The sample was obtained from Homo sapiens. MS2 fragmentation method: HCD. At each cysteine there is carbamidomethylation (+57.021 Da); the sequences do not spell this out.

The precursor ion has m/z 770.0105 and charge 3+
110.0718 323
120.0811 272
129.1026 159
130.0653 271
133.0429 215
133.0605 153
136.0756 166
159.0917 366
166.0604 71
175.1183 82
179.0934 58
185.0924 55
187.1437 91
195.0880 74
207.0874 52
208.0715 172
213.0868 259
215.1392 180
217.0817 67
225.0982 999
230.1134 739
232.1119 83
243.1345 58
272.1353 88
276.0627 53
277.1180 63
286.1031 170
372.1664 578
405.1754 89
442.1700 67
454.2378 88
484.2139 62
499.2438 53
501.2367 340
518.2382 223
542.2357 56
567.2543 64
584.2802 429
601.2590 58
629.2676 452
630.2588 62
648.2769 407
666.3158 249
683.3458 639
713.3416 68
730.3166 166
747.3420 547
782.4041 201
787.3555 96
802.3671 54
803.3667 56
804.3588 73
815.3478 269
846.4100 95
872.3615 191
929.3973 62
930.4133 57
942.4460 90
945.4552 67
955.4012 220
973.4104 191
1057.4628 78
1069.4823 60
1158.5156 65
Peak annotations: 133.0605 = y1 +N, 230.1134 = y2 +P, 501.2367 = y4 +RD, 648.2769 = y5 +M[+15.9949], 747.3420 = y6 +V, 846.4100 = y7 +V, 225.0982 = b2 +SH, 372.1664 = b3 +F, 629.2676 = b5 +EQ, 815.3478 = b6 +W, 872.3615 = b7 +G, 973.4104 = b8 +T, 213.0868 = y2-NH3, 484.2139 = y4-NH3, 584.2802 = y5-CH4SO, 630.2588 = y5-H2O, 683.3458 = y6-CH4SO, 730.3166 = y6-NH3, 942.4460 = y8-CH4SO, 1158.5156 = y10-CH4SO, 207.0874 = b2-H2O, 955.4012 = b8-H2O, 1069.4823 = b9-NH3, 787.3555 = a6, 187.1437 = internal TL-CO, 215.1392 = internal TL, 217.0817 = internal TD, 272.1353 = internal RD, 276.0627 = internal DC, 277.1180 = internal FE, 405.1754 = internal FEQ, 518.2382 = internal VM[+15.9949]RD, 542.2357 = internal HFEQ, 110.0718 = Imm-H, 120.0811 = Imm-F, 133.0429 = Imm-C(cam), 159.0917 = Imm-W
Peptide candidates:
#1 SHFEQWGTLTDCVVM[+15.9949]RDPN (confidence 99%)
Modifications: oxidation on M15
Molecular formula: C98H146N28O33S2
Calculated monoisotopic mass: 2307.0049 Da
Precursor mass error: +2.1 ppm
Bond coverage: 12 of 18
Measured neutral mass: 2307.010 Da
Stretches of unproven order: S1-H2, E4-Q5, L9-C12, R16-D17